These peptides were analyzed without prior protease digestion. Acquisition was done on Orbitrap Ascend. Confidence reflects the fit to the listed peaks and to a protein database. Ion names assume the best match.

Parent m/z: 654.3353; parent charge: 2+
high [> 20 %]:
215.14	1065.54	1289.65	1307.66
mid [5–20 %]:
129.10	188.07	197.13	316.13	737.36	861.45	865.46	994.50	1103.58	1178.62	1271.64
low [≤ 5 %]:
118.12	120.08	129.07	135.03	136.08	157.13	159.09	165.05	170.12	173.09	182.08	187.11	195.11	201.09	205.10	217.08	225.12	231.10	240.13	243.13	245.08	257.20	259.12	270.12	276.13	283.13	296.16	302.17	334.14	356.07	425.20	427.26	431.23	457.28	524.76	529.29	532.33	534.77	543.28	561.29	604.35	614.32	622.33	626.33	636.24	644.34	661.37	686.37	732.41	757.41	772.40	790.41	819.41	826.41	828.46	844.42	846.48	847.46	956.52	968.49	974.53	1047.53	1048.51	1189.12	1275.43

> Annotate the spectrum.
| m/z | ion |
|---|---|
| 120.08 | immonium F |
| 159.09 | immonium W |
| 205.10 | y1 |
| 215.14 | a2 |
| 225.12 | b2-18 |
| 243.13 | b2 |
| 296.16 | b3-18 |
| 316.13 | y2-18 |
| 334.14 | y2 |
| 425.20 | b4-18 |
| 457.28 | int AEKK |
| 524.76 | y8-17^2 |
| 532.33 | int KKFQ |
| 543.28 | b9-18^2 |
| 737.36 | y5 |
| 828.46 | b7-18 |
| 846.48 | b7 |
| 865.46 | y6 |
| 956.52 | b8-18 |
| 974.53 | b8 |
| 994.50 | y7 |
| 1047.53 | y8-18 |
| 1048.51 | y8-17 |
| 1065.54 | y8 |
| 1103.58 | b9 |
| 1178.62 | y9 |
| 1307.66 | precursor |

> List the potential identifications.
EIAEKKFQEW (prob. 0.99)